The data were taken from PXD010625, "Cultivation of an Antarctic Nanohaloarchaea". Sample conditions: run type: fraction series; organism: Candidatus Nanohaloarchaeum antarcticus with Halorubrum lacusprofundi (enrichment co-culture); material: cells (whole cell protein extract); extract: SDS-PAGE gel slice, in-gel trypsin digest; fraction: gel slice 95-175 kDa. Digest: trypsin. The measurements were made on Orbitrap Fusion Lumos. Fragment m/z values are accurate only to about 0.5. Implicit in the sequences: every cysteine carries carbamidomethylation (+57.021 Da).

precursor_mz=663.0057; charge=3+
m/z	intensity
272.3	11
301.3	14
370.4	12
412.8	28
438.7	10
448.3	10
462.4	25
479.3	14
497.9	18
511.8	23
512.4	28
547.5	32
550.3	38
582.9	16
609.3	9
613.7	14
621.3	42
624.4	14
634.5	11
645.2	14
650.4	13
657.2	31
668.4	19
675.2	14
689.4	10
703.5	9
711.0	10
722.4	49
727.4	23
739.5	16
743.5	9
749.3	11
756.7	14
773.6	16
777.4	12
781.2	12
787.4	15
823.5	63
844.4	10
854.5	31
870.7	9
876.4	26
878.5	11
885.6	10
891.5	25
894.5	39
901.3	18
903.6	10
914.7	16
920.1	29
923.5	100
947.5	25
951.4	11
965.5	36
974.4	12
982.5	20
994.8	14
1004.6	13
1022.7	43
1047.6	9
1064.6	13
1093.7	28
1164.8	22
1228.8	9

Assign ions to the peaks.
  479.3 y4
  550.3 y5 +A
  621.3 y6 +A
  722.4 y7 +T
  823.5 y8 +T
  894.5 y9 +A
  965.5 y10 +A
  1064.6 y11 +V
  272.3 b3 +AAE
  727.4 b7
  923.5 b9 +PV
  1022.7 b10 +V
  511.8 b10 2+
  1093.7 b11 +A
  547.5 b11 2+
  1164.8 b12 +A
  876.4 y9-H2O
  1047.6 y11-NH3
  624.4 b13-H2O 2+
  854.5 b18-H2O 2+
  657.2 parent-H2O 3+

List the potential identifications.
AAELRDAPVVAATTAACGSR - very high

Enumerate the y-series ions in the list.
y4, y5, y6, y7, y8, y9, y10 and y11.

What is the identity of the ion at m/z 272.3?
mz=272.3; ion=b3; description=the first 3 residues (AAE), charge 1+

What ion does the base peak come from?
m/z: 923.5 | Ion: b9 | Description: the first 9 residues (AAELRDAPV), charge 1+

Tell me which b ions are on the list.
b3, b7, b9, b10, b11 and b12.